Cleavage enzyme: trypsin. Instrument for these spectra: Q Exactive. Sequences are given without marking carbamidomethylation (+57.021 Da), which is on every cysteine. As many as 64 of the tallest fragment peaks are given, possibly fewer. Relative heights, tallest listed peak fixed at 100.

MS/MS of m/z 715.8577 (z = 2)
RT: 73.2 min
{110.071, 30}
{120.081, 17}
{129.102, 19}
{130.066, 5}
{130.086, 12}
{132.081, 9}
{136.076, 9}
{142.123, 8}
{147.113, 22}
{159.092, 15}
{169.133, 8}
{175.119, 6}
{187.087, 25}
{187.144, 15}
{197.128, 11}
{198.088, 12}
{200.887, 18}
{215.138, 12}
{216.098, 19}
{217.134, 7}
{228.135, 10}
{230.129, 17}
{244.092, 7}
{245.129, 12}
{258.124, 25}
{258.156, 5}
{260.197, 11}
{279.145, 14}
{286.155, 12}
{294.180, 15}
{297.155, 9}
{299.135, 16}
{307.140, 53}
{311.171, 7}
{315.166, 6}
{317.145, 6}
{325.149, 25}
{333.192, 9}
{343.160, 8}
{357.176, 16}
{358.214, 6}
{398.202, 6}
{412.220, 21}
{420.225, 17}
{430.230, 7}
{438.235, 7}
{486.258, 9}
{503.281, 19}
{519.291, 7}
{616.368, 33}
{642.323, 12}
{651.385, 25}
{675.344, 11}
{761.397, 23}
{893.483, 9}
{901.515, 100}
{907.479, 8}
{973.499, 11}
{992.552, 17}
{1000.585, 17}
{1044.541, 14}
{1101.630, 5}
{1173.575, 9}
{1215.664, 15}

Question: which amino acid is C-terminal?
Lysine (K).

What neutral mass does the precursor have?
Applying (m/z − 1.00728) × 2 yields 1429.701 Da.

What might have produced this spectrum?
AWEAANINDLWK
How sure: 99%
Competing matches: none

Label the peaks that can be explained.
y1-18 129.102; y1-17 130.086; y1 147.113; imm. W 159.092; a2 230.129; b2 258.124; y2 333.192; y5 675.344; y8 973.499; y9 1044.541; y10 1173.575
Another precursor seems to contribute: LTNTVWVLNELK, charge 2, m/z 715.41; its peaks: b2 215.138; y2 260.197; b4 430.230; y4 503.281; y5 616.368; y7 901.515; y8 1000.585; y9 1101.630; y10 1215.664